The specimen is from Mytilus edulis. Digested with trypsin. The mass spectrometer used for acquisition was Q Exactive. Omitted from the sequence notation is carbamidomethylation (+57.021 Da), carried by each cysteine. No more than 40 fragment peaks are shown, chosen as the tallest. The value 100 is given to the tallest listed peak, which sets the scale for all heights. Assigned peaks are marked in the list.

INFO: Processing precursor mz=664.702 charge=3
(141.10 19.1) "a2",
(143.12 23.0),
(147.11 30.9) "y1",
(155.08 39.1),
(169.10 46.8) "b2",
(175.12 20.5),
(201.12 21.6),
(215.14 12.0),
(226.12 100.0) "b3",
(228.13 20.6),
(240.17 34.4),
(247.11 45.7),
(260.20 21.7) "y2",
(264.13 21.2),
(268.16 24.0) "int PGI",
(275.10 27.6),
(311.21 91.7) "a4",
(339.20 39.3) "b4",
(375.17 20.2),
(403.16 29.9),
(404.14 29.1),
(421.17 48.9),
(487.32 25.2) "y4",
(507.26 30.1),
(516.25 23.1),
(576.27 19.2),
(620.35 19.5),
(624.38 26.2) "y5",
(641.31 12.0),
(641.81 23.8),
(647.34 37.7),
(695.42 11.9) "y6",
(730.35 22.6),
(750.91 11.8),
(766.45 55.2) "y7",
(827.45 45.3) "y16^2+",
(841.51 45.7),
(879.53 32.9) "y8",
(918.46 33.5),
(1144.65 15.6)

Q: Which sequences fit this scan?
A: APGIPGPGTTTYIAAHNLIK (99%)

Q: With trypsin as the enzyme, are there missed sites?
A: None.